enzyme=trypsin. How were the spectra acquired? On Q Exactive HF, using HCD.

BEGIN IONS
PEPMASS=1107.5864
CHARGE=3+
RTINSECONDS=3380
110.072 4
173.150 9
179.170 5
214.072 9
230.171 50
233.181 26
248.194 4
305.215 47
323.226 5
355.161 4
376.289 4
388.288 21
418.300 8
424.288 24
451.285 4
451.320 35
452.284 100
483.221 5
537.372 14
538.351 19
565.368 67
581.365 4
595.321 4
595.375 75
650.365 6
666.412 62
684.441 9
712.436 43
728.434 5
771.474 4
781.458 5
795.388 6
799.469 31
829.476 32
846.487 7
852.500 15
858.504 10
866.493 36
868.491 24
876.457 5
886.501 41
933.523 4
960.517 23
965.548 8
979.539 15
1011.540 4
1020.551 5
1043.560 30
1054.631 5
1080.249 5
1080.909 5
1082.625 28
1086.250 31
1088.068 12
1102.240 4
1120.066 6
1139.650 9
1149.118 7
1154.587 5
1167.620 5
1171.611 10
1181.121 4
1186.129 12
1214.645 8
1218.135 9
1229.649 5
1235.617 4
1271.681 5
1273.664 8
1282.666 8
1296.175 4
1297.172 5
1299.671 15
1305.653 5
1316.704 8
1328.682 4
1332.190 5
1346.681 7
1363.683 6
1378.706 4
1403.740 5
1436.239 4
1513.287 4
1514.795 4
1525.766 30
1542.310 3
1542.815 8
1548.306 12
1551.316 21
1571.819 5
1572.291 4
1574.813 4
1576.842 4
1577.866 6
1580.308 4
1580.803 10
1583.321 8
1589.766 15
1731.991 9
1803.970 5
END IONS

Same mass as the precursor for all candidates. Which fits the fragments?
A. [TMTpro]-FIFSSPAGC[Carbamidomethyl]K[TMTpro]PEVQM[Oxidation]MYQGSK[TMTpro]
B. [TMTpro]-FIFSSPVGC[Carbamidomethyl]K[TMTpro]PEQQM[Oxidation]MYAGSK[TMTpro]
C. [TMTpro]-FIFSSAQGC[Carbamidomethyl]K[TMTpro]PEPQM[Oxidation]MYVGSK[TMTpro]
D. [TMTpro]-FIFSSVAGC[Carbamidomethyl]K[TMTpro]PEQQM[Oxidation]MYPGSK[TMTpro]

[TMTpro]-FIFSSPVGC[Carbamidomethyl]K[TMTpro]PEQQM[Oxidation]MYAGSK[TMTpro], option B.

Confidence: firm
Explained peaks: 305.215: cleaved tag, 355.161: int. PEQ, 424.288: a1, 451.320: y1, 452.284: b1, 483.221: int. PEQQ, 537.372: a2, 538.351: y2, 565.368: b2, 595.375: y3, 650.365: int. GC[Carbamidomethyl]K[TMTpro], 666.412: y4, 684.441: a3, 712.436: b3, 771.474: a4, 781.458: b4-H2O, 795.388: y11²⁺, 799.469: b4, 829.476: y5, 846.487: int. PVGC[Carbamidomethyl]K[TMTpro], 858.504: a5, 866.493: b10²⁺, 868.491: b5-H2O, 886.501: b5, 960.517: y6, 965.548: b6-H2O, 979.539: b12²⁺, 1011.540: y12²⁺, 1043.560: b13²⁺, 1054.631: a7, 1082.625: b7, 1086.250: precursor-CH4SO³⁺, 1088.068: y14-CH4SO²⁺, 1120.066: y14²⁺, 1139.650: b8, 1171.611: y8-CH4SO, 1181.121: b15²⁺, 1186.129: y16-CH4SO²⁺, 1218.135: y16²⁺, 1235.617: y8, 1271.681: a9, 1299.671: b9, 1363.683: y9, 1378.706: y19²⁺, 1525.766: y11-CH4SO, 1589.766: y11, 1731.991: b10